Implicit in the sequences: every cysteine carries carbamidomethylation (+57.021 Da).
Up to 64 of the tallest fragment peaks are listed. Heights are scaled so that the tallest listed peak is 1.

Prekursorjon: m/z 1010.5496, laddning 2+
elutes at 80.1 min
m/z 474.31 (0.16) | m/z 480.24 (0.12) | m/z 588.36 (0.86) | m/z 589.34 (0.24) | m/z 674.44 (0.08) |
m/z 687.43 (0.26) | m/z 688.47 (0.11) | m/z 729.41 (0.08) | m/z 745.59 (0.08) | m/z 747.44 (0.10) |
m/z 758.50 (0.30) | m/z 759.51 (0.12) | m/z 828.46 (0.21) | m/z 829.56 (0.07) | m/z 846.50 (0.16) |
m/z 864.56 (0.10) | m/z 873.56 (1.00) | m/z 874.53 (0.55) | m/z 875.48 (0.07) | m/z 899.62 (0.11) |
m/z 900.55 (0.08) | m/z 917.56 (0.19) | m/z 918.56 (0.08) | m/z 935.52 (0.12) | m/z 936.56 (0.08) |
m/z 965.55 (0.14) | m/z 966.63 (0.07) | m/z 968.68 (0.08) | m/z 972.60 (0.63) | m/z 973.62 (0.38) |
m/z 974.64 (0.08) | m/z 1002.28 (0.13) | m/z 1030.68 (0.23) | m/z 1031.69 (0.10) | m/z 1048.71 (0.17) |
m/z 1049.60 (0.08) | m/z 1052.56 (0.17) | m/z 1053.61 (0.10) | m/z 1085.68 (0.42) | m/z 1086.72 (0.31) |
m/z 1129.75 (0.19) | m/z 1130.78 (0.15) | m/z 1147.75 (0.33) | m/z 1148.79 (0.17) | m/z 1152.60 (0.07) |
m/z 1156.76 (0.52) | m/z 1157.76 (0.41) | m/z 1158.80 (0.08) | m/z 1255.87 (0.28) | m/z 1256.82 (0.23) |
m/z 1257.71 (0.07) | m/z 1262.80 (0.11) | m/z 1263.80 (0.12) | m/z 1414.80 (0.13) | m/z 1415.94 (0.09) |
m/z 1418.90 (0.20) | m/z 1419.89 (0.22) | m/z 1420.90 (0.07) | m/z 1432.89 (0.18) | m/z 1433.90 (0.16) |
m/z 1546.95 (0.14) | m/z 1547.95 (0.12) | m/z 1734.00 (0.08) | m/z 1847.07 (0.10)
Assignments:
y(4)+ 588.36
y(5)+ +V 687.43
y(6)+ +A 758.50
y(7)+ +D 873.56
y(8)+ +V 972.60
y(9)+ +L 1085.68
y(10)+ +A 1156.76
y(11)+ +V 1255.87
y(12)+ +Y 1418.90
y(13)++ +A 745.59
b(9)+ 864.56
b(10)+ +A 935.52
b(11)+ +L 1048.71
b(12)+ +V 1147.75
b(13)+ +D 1262.80
b(15)+ +AV 1432.89
b(8)-H2O+ 747.44
b(9)-H2O+ 846.50
b(10)-H2O+ 917.56
b(11)-H2O+ 1030.68
b(12)-H2O+ 1129.75
b(15)-H2O+ 1414.80
b(5)+ or y(3)+ 474.31
y(14)+ or b(16)+ 1546.95
y(4)+ 13C 589.34
y(5)+ 13C 688.47
y(6)+ 13C 759.51
y(7)+ 13C 874.53
b(10)+ 13C 936.56
y(8)+ 13C 973.62
b(11)-H2O+ 13C 1031.69
b(11)+ 13C 1049.60
y(9)+ 13C 1086.72
b(12)-H2O+ 13C 1130.78
b(12)+ 13C 1148.79
y(10)+ 13C 1157.76
y(11)+ 13C 1256.82
b(15)-H2O+ 13C 1415.94
y(12)+ 13C 1419.89
b(15)+ 13C 1433.90
Potential peptides:
1. TASITGAYVALVDAVNWLR, 99%
PTMs: none; Calculated mass: 2019.0789 Da; Intensity explained: 81%; Backbone bonds with an ion: 10 of 18; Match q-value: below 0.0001; From protein: Ribonuclease PH (rph, U1F935); Observed mass: 2019.085 Da

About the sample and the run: Species sampled: Cutibacterium granulosum DSM 20700. Proteins were digested with trypsin. The mass spectrometer used was Orbitrap Fusion Lumos, with CID as the fragmentation method. Fragments were measured at unit resolution, so match them within 0.5 m/z.